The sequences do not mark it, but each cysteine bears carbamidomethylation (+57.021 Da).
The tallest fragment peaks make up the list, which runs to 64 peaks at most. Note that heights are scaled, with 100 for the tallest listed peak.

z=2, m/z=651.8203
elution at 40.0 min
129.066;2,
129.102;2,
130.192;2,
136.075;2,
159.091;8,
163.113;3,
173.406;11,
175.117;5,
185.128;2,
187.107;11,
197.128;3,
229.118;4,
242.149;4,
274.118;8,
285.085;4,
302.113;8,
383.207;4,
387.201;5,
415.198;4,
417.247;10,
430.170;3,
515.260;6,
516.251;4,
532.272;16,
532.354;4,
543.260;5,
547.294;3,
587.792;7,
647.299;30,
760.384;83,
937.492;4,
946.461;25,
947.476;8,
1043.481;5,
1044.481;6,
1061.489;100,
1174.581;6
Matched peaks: {"y1": 175.117, "y3": 417.247, "y4": 532.272, "y5": 647.299, "y6": 760.384, "y7": 946.461, "y8": 1061.489, "y9": 1174.581, "y9^2": 587.792, "b2": 129.066, "b3": 242.149, "b5": 543.260, "y8-H2O": 1043.481, "a5": 515.260, "int AL": 185.128, "int LN[Deamidated]": 229.118, "int N[Deamidated]W-CO": 274.118, "int N[Deamidated]W": 302.113, "int LN[Deamidated]W": 415.198, "imm. W": 159.091, "y8-H2O 13C": 1044.481}
ID: GALN[Deamidated]WLDDIER
Reliability: near certain, 99%
Mods: deamidation on N4
Elemental formula: C57H87N15O20
Precursor mass error: +0.7 ppm
Backbone bonds with an ion: 8 of 10
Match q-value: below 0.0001

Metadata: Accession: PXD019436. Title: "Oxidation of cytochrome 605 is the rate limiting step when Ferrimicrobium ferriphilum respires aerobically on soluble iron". Organism(s): Ferrimicrobium acidiphilum DSM 19497. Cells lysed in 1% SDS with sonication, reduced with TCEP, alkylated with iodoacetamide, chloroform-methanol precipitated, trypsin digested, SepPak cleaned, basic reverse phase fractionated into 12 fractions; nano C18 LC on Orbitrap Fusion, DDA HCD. Sample conditions: strain: DSM 19497; material: cells. Protease: trypsin. Instrument: Orbitrap Fusion, HCD.